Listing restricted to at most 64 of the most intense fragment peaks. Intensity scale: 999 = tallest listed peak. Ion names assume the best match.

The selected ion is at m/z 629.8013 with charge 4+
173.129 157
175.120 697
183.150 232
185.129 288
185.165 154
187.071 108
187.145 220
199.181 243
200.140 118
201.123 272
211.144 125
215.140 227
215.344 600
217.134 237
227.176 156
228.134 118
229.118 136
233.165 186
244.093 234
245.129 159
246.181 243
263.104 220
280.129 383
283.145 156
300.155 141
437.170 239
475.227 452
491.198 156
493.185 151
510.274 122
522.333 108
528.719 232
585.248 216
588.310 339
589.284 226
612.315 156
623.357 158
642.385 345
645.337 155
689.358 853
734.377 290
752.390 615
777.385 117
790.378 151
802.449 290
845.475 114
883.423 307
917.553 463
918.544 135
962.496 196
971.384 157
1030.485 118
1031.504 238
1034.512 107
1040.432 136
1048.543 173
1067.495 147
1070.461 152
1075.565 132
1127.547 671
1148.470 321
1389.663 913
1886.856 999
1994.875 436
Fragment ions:
246.181 → y2 +VK
522.333 → y4 +YL
752.390 → y6 +DD
883.423 → y7 +M
1030.485 → y8 +F
1127.547 → y9 +P
585.248 → b4
1148.470 → b8
1389.663 → b10 +LK
1994.875 → b15
734.377 → y6-H2O
1070.461 → b16-H2O^2
491.198 → PFMD internal
Peptide: [Carbamidomethyl]-HFNEYRDELKPFMDDYLVK (prob. 25%); else H[Carbamidomethyl]FNEYRDELKPFMDDYLVK (prob. 10%)
Neutral mass: 2515.176 Da

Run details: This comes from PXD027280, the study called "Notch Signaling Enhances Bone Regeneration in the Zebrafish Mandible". Sample from Danio rerio. Recorded for this sample: material: regenerating mandible tissue. Protein cleavage by trypsin. MS instrument: Q Exactive HF. Charge deconvolution was applied to those fragments whose charge was readable.